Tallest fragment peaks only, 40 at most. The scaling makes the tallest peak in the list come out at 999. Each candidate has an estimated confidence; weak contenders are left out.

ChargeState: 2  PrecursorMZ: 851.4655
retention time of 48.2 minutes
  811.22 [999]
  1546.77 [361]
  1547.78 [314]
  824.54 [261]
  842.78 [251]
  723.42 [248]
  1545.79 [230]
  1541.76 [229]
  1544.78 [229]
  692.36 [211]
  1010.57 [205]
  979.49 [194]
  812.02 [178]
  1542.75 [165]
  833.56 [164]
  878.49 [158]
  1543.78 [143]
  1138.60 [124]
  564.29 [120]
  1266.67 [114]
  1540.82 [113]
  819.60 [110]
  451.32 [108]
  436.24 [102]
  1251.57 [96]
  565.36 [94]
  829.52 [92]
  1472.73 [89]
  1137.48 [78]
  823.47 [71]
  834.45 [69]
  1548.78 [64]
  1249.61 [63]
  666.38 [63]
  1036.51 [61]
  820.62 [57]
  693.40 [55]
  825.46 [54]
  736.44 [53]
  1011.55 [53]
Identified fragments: 436.24 (b1), 451.32 (y1), 564.29 (b2), 565.36 (y2), 666.38 (y3), 692.36 (b3), 693.40 (b3 isotope), 723.42 (y4), 824.54 (y5), 825.46 (y5 isotope), 842.78 (precursor-18(2+)), 878.49 (b4), 979.49 (b5), 1010.57 (y6), 1011.55 (y6 isotope), 1036.51 (b6), 1137.48 (b7), 1138.60 (y7), 1249.61 (y8-17), 1251.57 (b8), 1266.67 (y8)
Top candidate: [TMTpro]-MQQWTGTNK[TMTpro] [99%]
Chemical formula: C62[13C]14H122N16[15N]4O21S
Calculated mass: 1700.9165 Da
Share of listed intensity explained: 42%
Bond coverage: 8 of 8
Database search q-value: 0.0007
Precursor neutral mass: 1700.916 Da
Peptide ends: one end was not made by the enzyme
Order not shown by the fragments: none

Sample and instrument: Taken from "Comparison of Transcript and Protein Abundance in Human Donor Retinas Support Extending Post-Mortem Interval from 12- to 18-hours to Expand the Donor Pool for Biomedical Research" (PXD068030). Biological source: Homo sapiens. Sample conditions: material: retina (macular punch inferior to fovea); mixed in multiplex: post-mortem interval 12 h and 18 h, 7 donors; fraction: high pH fraction 25% acetonitrile. Protein digestion was performed with trypsin. Fragmentation by CID; spectra measured on Orbitrap Eclipse. MS2 resolution: low (0.5 m/z tolerance).